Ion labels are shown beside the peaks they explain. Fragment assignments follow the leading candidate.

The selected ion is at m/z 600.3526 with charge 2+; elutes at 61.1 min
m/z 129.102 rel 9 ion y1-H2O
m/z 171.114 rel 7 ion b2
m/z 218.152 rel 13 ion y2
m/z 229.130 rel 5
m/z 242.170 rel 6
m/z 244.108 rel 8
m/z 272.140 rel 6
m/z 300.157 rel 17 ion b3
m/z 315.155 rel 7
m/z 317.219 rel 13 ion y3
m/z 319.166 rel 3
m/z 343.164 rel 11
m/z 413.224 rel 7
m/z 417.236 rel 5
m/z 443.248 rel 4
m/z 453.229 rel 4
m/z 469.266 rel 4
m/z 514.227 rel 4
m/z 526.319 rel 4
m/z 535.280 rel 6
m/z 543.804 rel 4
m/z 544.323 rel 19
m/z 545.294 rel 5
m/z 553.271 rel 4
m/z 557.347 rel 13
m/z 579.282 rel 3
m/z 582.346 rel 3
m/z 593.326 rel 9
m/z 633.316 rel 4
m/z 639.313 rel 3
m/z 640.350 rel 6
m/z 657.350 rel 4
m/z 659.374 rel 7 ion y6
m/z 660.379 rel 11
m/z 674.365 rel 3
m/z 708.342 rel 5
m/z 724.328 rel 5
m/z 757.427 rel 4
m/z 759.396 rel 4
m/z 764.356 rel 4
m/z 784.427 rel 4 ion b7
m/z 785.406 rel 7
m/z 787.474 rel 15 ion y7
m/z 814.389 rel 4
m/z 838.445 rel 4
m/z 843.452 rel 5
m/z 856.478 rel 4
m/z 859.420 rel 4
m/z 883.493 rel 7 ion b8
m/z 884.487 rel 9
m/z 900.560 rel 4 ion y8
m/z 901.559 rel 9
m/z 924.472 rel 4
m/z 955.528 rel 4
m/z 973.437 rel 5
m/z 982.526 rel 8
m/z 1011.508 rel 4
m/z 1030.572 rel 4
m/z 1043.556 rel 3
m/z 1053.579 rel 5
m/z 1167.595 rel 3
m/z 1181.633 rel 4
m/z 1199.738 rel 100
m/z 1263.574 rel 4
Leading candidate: LGELKDQVVAK [99%]
PTMs: none; Mass error: -1.2 ppm; Explained intensity: 20%; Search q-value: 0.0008; Precursor neutral mass: 1198.691 Da

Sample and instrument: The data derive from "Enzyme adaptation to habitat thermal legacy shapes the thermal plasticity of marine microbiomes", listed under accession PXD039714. Native proteomes of marine sediment microbial communities from sites along a latitudinal temperature gradient were analysed by shotgun proteomics. The study asks whether enzyme thermal adaptation to habitat temperature (mean annual temperature and variability) explains microbiome thermal plasticity. Sample details: organism: marine sediment microbial community; material: marine sediment proteome. Proteins were cut into peptides with trypsin. Measurements were performed with TripleTOF 5600 as the instrument.